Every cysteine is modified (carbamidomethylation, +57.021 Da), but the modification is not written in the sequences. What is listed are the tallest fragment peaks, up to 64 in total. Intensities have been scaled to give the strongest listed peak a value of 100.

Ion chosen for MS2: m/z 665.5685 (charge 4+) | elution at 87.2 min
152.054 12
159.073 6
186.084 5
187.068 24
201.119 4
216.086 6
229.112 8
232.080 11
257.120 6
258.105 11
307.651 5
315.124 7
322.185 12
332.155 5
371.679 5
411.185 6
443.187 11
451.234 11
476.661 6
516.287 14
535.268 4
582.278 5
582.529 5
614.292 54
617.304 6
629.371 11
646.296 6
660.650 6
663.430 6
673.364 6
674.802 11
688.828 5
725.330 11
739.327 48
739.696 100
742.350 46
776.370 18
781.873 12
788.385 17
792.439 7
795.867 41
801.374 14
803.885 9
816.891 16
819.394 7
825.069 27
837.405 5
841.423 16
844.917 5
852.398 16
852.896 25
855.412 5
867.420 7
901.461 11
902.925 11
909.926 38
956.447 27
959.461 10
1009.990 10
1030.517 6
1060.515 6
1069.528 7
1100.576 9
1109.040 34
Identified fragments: 322.185 is y2, 451.234 is y3, 614.292 is y4, 307.651 is y4^2, 371.679 is y5^2, 841.423 is y6, 956.447 is y7, 1069.528 is y8, 535.268 is y8^2, 902.925 is y15^2, 959.461 is y16^2, 1009.990 is y17^2, 1060.515 is y18^2, 1109.040 is y19^2, 187.068 is b2, 258.105 is b3, 315.124 is b4, 443.187 is b5, 855.412 is b9, 725.330 is y5-NH3, 837.405 is b9-H2O
Putative IDs:
1. DAAGQPTTLVVAADEILDVQYEFR + a calcium ion in place of two protons (+37.947 Da) (site open) (prob. 90%)
Taxon: Pseudomonas phage

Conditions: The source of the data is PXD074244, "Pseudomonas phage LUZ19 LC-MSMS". The analysed material came from Pseudomonas phage LUZ19. Enzymatic digestion was performed using trypsin. Data were collected on impact II.